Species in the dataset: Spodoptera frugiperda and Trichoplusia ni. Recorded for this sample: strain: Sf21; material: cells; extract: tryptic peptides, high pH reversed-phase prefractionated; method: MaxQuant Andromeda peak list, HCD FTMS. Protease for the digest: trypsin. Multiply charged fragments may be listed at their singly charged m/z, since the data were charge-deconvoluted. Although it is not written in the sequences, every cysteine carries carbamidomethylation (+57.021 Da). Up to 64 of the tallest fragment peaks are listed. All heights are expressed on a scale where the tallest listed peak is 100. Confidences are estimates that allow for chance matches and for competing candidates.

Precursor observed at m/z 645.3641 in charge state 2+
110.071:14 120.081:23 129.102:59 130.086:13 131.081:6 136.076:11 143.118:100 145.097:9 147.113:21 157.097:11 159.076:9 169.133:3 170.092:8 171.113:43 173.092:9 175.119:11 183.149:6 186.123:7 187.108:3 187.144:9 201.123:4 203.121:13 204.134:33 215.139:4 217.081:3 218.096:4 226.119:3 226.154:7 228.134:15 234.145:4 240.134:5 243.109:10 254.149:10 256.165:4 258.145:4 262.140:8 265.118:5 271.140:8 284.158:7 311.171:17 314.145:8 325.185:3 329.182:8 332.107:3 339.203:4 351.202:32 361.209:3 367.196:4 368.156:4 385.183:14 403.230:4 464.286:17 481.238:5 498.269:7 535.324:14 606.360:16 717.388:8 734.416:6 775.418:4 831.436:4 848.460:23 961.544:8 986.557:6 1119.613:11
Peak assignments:
143.12	a2
129.10	y1-H2O
171.11	b2
204.13	y2
351.20	y3
120.08	F immonium
848.46	y8
147.11	y1
464.29	y4
311.17	b4-H2O
606.36	y6
228.13	b3
535.32	y5
385.18	int. NQAA
130.09	y1-NH3
1119.61	y11
157.10	int. VG
243.11	int. NQ
159.08	int. GT
187.14	int. TI-CO
314.15	int. NQA
329.18	b4
717.39	y7-NH3
271.14	int. QAA
961.54	y9
186.12	y2-H2O
734.42	y7
131.08	int. GT-CO
240.13	int. VGT-H2O
256.17	int. AAL
258.15	int. VGT
831.44	y8-NH3
215.14	int. TI
403.23	int. AALF
187.11	y2-NH3
Match: AVGTINQAALFGK
Estimated confidence: 0.99
Also possible: none close
Elemental formula: C58H96N16O17
Calculated mass: 1288.7139 Da
Precursor error: -0.2 ppm
Explained intensity: 76%
Measured neutral mass: 1288.714 Da
Order taken from the database: A1-V2